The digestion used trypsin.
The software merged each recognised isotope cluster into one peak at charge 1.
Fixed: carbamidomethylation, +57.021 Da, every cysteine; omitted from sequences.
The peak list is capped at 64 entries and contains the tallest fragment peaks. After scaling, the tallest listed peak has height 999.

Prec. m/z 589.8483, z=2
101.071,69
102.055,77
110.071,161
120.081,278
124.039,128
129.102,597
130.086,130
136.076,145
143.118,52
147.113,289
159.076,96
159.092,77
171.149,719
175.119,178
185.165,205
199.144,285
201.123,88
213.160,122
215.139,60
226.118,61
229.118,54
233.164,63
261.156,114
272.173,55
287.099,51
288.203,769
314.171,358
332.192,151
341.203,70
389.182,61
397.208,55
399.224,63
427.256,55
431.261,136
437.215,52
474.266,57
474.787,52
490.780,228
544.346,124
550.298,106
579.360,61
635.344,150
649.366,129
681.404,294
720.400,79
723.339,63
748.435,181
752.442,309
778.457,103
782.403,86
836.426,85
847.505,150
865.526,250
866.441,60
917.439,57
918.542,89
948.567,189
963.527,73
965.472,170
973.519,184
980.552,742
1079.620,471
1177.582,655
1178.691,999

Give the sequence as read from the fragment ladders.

Since the precursor at m/z 589.8483 has charge 2+, its neutral mass is 1177.682 Da.

y ladder (C-terminus first), start = water + proton (19.018):
y1 147.113: +128.095 = K
y2 261.156: +114.043 = N
y3 332.192: +71.036 = A
y4 431.261: +99.069 = V
y5 544.346: +113.085 = L/I
y6 681.404: +137.058 = H
y7 752.442: +71.038 = A
y8 865.526: +113.084 = L/I
y9 980.552: +115.026 = D
y10 1079.620: +99.068 = V
Beyond the last y ion, up to the whole peptide (MH+): 99.07 = V

The b-ion series, read from the N-terminus, with a start of 1.007 (one proton):
b2 199.144: +198.137 = maybe V + V
b3 314.171: +115.027 = D
b4 427.256: +113.085 = L/I
b6 635.344: +208.088 = a gap that may be A + H (this step gives no order)
b7 748.435: +113.091 = L/I
b8 847.505: +99.070 = V
b9 918.542: +71.037 = A
Last b -> MH+ - H2O (whole peptide): 242.14 = a gap that may be E + L/I, or K + N (this step gives no order)

The sequence assigned to this spectrum is VVDLAHLVANK, and its computed mass is 1177.682 Da. The ladders do not distinguish L from I.

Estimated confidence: firm
Annotated peaks: 147.113 y1, 261.156 y2, 332.192 y3, 431.261 y4, 544.346 y5, 681.404 y6, 341.203 y6^2+, 752.442 y7, 865.526 y8, 980.552 y9, 490.780 y9^2+, 1079.620 y10, 199.144 b2, 314.171 b3, 427.256 b4, 635.344 b6, 748.435 b7, 847.505 b8, 918.542 b9, 129.102 y1-H2O, 130.086 y1-NH3, 963.527 y9-NH3, 171.149 a2, 1178.691 parent, 185.165 int(LV-CO), 201.123 int(DL-CO), 213.160 int(LV), 229.118 int(DL), 399.224 int(VDLA), 437.215 int(DLAH), 110.071 immonium H